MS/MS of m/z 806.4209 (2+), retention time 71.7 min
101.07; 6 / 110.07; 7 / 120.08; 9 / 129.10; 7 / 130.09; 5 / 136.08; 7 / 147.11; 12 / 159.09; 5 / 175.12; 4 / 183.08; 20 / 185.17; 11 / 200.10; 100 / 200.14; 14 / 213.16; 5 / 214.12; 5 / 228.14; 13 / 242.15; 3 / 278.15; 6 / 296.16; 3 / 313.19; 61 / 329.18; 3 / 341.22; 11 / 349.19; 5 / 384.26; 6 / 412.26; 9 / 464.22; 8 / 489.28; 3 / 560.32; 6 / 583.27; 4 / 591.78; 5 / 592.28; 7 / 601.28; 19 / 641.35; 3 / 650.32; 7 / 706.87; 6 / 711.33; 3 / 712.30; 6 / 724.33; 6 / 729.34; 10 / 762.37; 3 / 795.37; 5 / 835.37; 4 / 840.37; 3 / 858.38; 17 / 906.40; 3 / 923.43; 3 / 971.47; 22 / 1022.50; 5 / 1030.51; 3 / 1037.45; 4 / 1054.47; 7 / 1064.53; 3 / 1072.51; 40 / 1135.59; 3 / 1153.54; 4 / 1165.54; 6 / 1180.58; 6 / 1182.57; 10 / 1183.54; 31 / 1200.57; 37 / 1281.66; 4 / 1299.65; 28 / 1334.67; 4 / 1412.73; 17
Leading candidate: AQLVQTLEQHDAMK (confidence 0.90)
Modified residues: none; Molecular formula: C68H114N20O23S; Calculated mass: 1610.8086 Da; Error: +11.5 ppm; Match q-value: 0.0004; From protein: ATP synthase subunit alpha, mitochondrial (ATP1, P07251); Residues: 251-264; Species: Saccharomyces cerevisiae; Specificity: one end was not made by the enzyme; Order taken from the database: A1-Q2
What each peak is: 200.10 is b2, 313.19 is b3, 1072.51 is y9, 1200.57 is y10, 1183.54 is y10-NH3, 1299.65 is y11, 971.47 is y8, 183.08 is b2-NH3, 601.28 is y5, 1412.73 is y12, 858.38 is y7, 200.14 is VQ-CO internal, 228.14 is VQ internal, 147.11 is y1, 341.22 is QLV internal, 185.17 is LV-CO internal, 729.34 is y6, 1182.57 is y10-H2O, 412.26 is b4, 464.22 is y4, 592.28 is y10-NH3 2+, 110.07 is imm(H), 129.10 is y1-H2O, 650.32 is y11 2+, 101.07 is imm(Q), 712.30 is y6-NH3, 278.15 is y2, 384.26 is a4, 706.87 is y12 2+, 349.19 is y3, 213.16 is LV internal, 591.78 is y10-H2O 2+, 130.09 is y1-NH3, 583.27 is y5-H2O, 1334.67 is b12, 711.33 is y6-H2O, 840.37 is y7-H2O, 296.16 is b3-NH3, 242.15 is QL internal, 329.18 is VQT internal

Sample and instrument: The sample was obtained from Saccharomyces cerevisiae. The sample: material: mitochondria; genotype: wild type; method: Orbitrap Exploris 480, DDA positive mode. Digested with trypsin. Precursor fragmentation: HCD.